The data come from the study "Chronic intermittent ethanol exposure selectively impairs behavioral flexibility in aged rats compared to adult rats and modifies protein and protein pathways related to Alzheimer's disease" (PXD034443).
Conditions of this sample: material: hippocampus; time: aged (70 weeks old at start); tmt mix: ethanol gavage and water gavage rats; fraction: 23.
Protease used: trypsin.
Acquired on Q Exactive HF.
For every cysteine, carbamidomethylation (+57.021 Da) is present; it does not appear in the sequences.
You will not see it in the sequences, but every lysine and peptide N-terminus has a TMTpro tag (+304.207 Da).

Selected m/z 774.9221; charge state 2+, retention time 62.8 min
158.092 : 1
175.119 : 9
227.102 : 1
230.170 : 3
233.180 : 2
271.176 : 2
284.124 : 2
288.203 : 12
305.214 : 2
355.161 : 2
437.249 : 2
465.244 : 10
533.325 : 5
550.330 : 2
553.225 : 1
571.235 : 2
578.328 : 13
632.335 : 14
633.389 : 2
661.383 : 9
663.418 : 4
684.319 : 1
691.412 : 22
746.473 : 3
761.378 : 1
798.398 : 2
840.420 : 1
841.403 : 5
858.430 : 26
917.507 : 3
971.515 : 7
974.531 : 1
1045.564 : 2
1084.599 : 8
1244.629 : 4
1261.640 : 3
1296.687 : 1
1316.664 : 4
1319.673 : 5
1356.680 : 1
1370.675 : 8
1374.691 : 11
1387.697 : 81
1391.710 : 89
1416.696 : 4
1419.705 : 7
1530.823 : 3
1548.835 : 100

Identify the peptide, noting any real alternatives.
  CLLPEGASELR - 0.99

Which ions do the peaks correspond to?
175.119 y1, 288.203 y2, 632.335 y6, 761.378 y7, 858.430 y8, 971.515 y9, 1084.599 y10, 465.244 b1, 578.328 b2, 691.412 b3, 917.507 b5, 974.531 b6, 1045.564 b7, 1261.640 b9, 158.092 y1-NH3, 271.176 y2-NH3, 840.420 y8-H2O, 841.403 y8-NH3, 437.249 a1, 550.330 a2, 663.418 a3, 1548.835 p, 284.124 internal PEG, 355.161 internal PEGA, 571.235 internal PEGASE, 305.214 whole tag

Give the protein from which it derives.
Aminopeptidase B (Rnpep, O09175), residues 69 to 79.

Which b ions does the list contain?
b1, b2, b3, b5, b6, b7 and b9.

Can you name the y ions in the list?
y1, y2, y6, y7, y8, y9 and y10.

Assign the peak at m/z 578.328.
The ion at m/z 578.328 is b2, corresponding to the first 2 residues (CL), charge 1+.